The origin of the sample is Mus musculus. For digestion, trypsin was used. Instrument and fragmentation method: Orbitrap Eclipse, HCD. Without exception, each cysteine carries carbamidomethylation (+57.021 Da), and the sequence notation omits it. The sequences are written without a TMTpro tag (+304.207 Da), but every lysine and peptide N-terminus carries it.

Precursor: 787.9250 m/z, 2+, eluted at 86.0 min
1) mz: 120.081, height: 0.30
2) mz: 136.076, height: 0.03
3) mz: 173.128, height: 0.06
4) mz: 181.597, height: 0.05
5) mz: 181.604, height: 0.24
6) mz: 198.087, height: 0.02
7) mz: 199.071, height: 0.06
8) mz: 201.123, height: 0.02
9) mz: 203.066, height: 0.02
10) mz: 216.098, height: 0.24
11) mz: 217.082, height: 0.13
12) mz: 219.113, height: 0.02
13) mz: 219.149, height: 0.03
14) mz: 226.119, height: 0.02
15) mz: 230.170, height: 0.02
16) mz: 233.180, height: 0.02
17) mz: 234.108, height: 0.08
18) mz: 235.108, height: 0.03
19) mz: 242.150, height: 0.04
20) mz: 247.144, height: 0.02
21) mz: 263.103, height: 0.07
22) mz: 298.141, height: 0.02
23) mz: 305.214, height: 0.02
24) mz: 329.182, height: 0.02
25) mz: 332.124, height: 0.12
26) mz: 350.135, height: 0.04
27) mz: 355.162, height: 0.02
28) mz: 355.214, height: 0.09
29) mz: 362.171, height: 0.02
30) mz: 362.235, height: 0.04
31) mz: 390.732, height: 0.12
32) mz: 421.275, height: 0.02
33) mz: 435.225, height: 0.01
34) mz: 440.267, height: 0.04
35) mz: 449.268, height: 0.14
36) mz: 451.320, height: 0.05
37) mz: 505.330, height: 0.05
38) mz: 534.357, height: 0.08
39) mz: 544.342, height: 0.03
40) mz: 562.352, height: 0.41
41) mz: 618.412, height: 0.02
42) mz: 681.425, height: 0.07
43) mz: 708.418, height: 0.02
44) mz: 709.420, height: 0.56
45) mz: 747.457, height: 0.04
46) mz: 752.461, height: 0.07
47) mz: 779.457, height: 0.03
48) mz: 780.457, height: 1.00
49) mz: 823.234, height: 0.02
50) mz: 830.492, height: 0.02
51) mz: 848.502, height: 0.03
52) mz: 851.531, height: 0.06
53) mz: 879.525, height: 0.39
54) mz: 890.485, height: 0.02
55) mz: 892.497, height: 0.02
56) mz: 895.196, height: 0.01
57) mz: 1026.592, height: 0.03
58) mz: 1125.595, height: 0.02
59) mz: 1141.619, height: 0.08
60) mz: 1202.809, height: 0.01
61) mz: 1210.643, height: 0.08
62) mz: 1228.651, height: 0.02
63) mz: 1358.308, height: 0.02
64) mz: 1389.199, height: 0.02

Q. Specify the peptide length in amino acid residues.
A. Number of residues: 12.

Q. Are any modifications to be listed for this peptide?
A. No, there is none to report.

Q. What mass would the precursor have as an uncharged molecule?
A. In daltons, 1573.835, from (m/z − 1.00728) × 2.

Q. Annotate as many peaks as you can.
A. y2 (234.108), b1 (362.235), b2 (449.268), b3 (562.352), b4 (709.420), b5 (780.457), b6 (879.525), b7 (1026.592), b8 (1141.619), b9 (1228.651), y2-H2O (216.098), y2-NH3 (217.082), y3-H2O (329.182), b3-H2O (544.342), b9-H2O (1210.643), a2 (421.275), a3 (534.357), a4 (681.425), a5 (752.461), a6 (851.531), int SI-CO (173.128), int SI (201.123), int DS (203.066), int FA (219.113), int VF-CO (219.149), int FD-CO (235.108), int IQ (242.150), int VF (247.144), int FD (263.103), int FDS-H2O (332.124), int FDS (350.135), int VFD (362.171), imm F (120.081), tag ion (305.214)

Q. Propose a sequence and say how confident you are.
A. GSIFAVFDSIQS (confidence 99%)

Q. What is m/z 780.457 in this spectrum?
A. The signal at m/z 780.457 is annotated b5: the first 5 residues (GSIFA), charge 1+.

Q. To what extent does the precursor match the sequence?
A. Calc. m/z 787.9229, error +2.7 ppm.